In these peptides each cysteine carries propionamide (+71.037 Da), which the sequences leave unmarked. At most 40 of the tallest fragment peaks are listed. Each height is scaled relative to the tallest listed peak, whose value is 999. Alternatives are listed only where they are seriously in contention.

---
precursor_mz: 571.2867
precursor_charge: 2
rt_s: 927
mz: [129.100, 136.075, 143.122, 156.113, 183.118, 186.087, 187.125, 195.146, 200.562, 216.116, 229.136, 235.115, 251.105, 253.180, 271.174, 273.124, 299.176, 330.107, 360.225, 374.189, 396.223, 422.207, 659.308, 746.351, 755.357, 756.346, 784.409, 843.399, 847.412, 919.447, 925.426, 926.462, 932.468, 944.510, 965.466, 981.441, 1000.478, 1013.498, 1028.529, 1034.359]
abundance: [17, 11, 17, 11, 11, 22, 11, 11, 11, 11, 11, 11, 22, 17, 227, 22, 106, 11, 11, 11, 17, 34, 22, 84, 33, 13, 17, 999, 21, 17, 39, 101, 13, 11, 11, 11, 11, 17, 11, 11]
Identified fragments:
- 136.08: immonium Y
- 186.09: b3
- 251.11: internal SY
- 271.17: a4
- 299.18: b4
- 396.22: b5
- 422.21: y7^2
- 659.31: y5
- 746.35: y6
- 843.40: y7
- 1013.50: y9
Plausible peptides:
1. GAGIPSYSAYR | 99%
Modifications: none
Intensity explained: 75%
Cleavages seen: 5 of 10
Measured neutral mass: 1140.559 Da
Order taken from the database: G1-A2, Y7-R11

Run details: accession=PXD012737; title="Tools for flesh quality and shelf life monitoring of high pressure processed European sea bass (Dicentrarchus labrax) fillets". The biological source of the sample is Dicentrarchus labrax. The study tests how high pressure processing (600 MPa, 25 °C, 5 min) affects the quality and shelf life of European sea bass fillets stored at 2 °C, compared with unprocessed control fillets. Label-free SWATH-MS proteomics was run on pooled myofibrillar and sarcoplasmic protein extracts from control and processed fillets after short-term and long-term storage. Sample conditions: run type: pooled QC. Protease for the digest: trypsin. Recorded on TripleTOF 5600.